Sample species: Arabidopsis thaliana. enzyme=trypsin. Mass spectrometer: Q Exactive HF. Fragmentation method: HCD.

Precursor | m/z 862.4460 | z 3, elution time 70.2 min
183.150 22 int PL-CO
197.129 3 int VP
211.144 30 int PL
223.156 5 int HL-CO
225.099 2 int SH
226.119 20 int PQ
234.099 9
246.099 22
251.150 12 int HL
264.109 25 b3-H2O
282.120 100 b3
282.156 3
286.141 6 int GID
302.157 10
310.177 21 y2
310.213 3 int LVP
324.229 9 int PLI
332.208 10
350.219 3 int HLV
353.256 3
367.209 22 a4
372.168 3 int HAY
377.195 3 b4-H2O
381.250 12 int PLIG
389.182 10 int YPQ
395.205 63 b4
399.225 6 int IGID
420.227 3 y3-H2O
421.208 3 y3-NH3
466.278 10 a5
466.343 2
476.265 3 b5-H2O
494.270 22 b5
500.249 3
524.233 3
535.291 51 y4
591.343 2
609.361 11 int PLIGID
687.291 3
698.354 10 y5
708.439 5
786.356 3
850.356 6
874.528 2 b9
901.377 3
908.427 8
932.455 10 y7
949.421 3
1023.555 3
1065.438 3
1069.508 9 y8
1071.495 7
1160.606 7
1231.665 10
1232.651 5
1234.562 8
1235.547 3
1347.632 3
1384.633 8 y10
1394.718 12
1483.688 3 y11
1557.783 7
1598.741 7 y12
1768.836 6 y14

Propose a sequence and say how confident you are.
1. GSHLVPLIGIDVWEHAYYPQYK 99%